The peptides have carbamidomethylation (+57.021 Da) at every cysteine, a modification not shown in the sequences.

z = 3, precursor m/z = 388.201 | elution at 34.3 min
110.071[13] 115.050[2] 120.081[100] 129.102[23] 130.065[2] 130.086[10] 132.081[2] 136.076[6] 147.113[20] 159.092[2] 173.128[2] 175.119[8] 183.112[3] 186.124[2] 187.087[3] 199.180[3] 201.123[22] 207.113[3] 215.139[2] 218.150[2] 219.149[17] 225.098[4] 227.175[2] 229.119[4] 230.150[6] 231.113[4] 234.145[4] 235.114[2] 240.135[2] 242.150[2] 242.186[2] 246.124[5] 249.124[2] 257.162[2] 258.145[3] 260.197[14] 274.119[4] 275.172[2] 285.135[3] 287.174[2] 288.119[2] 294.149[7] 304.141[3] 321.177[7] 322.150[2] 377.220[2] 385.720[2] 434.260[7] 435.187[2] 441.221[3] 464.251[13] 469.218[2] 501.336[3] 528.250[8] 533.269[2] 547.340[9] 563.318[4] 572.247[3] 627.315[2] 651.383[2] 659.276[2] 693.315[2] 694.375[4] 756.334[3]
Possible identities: {"FPSHFTADLK": 0.90}
Chemical formula: C55H79N13O15 | Theoretical neutral mass: 1161.5819 Da | Explained intensity: 59% | Backbone bonds with an ion: 3 of 9
Ion assignments:
120.081  imm. F
129.102  y1-H2O
201.123  int. DL-CO
147.113  y1
260.197  y2
110.071  imm. H
130.086  y1-NH3
225.098  int. SH
694.375  y6
229.119  int. DL
231.113  int. FT-H2O
441.221  a4
285.135  int. HF
304.141  int. PSH-H2O
242.186  y2-H2O
235.114  b4++
288.119  int. TAD
469.218  b4
322.150  int. PSH
435.187  int. FTAD
249.124  int. FT

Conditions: Digestion enzyme: trypsin. The mass spectrometer used for acquisition was Orbitrap Fusion Lumos.